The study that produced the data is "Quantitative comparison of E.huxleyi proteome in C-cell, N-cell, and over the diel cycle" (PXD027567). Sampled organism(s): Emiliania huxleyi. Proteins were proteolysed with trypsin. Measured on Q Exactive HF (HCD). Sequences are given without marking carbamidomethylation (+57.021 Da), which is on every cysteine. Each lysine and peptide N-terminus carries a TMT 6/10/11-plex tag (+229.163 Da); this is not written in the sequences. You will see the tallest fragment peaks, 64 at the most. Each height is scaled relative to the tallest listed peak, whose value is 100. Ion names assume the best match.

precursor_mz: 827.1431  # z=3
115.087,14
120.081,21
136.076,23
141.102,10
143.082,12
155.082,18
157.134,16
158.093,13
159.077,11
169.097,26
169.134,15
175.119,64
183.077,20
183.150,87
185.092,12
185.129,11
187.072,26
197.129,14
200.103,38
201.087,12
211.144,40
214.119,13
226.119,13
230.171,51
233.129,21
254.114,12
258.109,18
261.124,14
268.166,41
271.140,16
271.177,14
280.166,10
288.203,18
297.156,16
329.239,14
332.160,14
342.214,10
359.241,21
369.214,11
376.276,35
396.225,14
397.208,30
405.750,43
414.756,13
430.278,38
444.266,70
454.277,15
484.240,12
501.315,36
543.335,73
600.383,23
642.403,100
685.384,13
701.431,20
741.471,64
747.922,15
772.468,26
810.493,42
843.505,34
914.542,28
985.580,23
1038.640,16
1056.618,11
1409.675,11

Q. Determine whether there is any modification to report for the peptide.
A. Negative.

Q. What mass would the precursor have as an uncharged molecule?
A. In daltons, 2478.407, from (m/z − 1.00728) × 3.

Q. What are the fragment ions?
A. 175.119 y1 | 288.203 y2 | 359.241 y3 | 430.278 y4 | 501.315 y5 | 600.383 y6 | 701.431 y7 | 772.468 y8 | 843.505 y9 | 914.542 y10 | 985.580 y11 | 1056.618 y12 | 329.239 b1 | 444.266 b2 | 543.335 b3 | 642.403 b4 | 741.471 b5 | 1038.640 b8 | 158.093 y1-NH3 | 271.177 y2-NH3 | 342.214 y3-NH3 | 810.493 b6-H2O | 115.087 internal AA-CO | 143.082 internal AA | 157.134 internal AL-CO | 159.077 internal GE-CO | 183.077 internal EA-H2O | 183.150 internal PI-CO | 185.092 internal SP | 185.129 internal AL | 187.072 internal GE | 200.103 internal AQ | 201.087 internal EA | 211.144 internal PI | 214.119 internal AAA | 258.109 internal GEA | 268.166 internal PIG | 271.140 internal AQA | 397.208 internal PIGE | 230.171 cleaved tag

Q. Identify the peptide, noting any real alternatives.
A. VDVVVSPIGEAQAAAAATVAAALR [near certain]

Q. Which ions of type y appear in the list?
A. y1, y2, y3, y4, y5, y6, y7, y8, y9, y10, y11 and y12.